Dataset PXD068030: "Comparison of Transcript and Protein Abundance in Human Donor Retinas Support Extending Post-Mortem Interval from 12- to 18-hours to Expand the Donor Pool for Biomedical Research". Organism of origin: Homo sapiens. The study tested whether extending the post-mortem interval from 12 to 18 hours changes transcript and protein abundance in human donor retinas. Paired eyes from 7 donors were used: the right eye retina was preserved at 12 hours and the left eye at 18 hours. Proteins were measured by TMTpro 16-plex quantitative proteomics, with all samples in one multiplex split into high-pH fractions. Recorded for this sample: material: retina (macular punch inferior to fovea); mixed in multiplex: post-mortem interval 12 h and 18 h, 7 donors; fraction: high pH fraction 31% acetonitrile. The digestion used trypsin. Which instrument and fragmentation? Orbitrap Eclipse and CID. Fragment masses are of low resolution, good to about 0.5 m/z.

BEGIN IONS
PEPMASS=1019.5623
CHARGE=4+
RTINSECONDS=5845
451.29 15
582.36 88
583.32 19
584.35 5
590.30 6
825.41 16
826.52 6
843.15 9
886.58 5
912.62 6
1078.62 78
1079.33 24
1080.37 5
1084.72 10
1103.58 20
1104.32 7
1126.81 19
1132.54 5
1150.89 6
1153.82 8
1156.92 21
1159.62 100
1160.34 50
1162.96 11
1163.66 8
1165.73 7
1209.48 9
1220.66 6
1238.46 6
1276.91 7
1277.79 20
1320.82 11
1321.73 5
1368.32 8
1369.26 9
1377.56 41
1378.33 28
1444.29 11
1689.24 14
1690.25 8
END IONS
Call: NSFGLAPAAPLQVHAPLSPNQTVEISLPLSTVGSVMK[+304.2071] - 0.90
Formula: C177[13C]7H301N45[15N]2O54S | Monoisotopic mass: 4074.2148 Da | From protein: AP-1 complex subunit beta-1 (AP1B1, Q10567) | Protein positions: 769-805 | Residues the ladder does not order: N1-A6, P7-L17, N20-E24, I25-S26, P28-V32, G33-V35
Marked peaks:
y1 451.29
y2 582.36
y2 isotope 583.32
b6 590.30
y5 825.41
y5 isotope 826.52
b17++ 843.15
b18++ 886.58
y18++ 1104.32
y31+++ 1162.96
b24++ 1220.66
b26++ 1320.82
b27-H2O++ 1368.32
b27++ 1377.56
b34-H2O++ or b34-NH3++ 1689.24